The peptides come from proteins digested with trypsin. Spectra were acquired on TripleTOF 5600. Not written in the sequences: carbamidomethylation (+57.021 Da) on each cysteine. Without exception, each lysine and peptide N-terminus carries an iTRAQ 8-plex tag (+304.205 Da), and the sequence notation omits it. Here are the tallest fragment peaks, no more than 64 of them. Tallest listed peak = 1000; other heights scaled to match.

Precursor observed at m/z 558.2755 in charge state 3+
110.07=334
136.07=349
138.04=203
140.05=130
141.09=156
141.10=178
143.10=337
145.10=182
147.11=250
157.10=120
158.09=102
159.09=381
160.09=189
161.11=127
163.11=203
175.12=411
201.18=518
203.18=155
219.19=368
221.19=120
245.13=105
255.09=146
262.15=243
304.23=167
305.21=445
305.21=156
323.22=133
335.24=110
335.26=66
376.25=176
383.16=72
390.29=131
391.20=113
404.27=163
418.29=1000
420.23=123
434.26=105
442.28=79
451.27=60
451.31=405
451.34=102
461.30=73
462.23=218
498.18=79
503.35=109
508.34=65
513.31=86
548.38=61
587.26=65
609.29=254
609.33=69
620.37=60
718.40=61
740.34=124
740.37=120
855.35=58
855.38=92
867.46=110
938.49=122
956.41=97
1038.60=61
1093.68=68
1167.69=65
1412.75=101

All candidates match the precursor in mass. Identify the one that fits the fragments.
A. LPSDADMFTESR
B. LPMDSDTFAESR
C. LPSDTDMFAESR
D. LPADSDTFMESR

Select C (LPSDTDMFAESR). Matches among the b and y ions: 5 for A, 6 for B, 9 for C and 4 for D.

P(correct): 99%
Peaks accounted for: [(175.12, "y1"), (262.15, "y2"), (391.20, "y3"), (462.23, "y4"), (609.29, "y5"), (740.34, "y6"), (855.38, "y7"), (956.41, "y8"), (418.29, "b1"), (158.09, "y1-NH3"), (245.13, "y2-NH3"), (390.29, "a1"), (305.21, "whole tag")]